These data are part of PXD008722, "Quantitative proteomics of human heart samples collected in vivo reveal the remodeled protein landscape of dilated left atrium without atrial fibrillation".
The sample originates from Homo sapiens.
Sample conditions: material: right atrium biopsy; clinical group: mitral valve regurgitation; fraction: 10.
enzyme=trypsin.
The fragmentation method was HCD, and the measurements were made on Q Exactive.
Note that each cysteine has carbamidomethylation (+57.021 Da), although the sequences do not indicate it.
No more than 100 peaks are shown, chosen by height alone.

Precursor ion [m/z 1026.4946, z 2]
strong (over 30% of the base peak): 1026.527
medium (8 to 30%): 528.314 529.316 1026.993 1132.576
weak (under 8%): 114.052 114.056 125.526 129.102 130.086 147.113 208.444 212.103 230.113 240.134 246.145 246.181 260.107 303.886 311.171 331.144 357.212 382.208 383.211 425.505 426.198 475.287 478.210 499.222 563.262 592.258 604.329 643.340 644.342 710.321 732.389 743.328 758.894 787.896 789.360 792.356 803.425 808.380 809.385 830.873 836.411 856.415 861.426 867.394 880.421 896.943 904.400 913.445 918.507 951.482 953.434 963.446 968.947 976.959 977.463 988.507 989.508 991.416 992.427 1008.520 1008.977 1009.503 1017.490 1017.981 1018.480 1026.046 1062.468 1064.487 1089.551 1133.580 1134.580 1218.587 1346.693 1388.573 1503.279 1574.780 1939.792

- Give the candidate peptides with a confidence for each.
  VCAFNNKETGQAQETQVK - 0.99

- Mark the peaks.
  m/z 147.113: y1 +K
m/z 246.181: y2 +V
m/z 475.287: y4 +TQ
m/z 604.329: y5 +E
m/z 732.389: y6 +Q
m/z 803.425: y7 +A
m/z 988.507: y9 +GQ
m/z 1089.551: y10 +T
m/z 1218.587: y11 +E
m/z 1346.693: y12 +K
m/z 1574.780: y14 +NN
m/z 787.896: y14++
m/z 861.426: y15++ +F
m/z 896.943: y16++ +A
m/z 976.959: y17++ +C
m/z 260.107: b2 +VC
m/z 331.144: b3 +A
m/z 478.210: b4 +F
m/z 592.258: b5 +N
m/z 963.446: b8 +NKE
m/z 1064.487: b9 +T
m/z 789.360: b14++
m/z 953.434: b17++ +TQV
m/z 129.102: y1-H2O
m/z 130.086: y1-NH3
m/z 357.212: y3-NH3
m/z 830.873: b15-H2O++
m/z 1017.490: prec-H2O++
m/z 1017.981: prec-NH3++
m/z 977.463: y17++ M+1
m/z 989.508: y9 M+1
m/z 1018.480: prec-NH3++ M+1

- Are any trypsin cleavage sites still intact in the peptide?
  The count is 1, after K7.

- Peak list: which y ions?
  y1, y2, y4, y5, y6, y7, y9, y10, y11, y12, y14, y15, y16 and y17.

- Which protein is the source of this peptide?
  GTPase IMAP family member 8 (GIMAP8, Q8ND71), residues 598 to 615.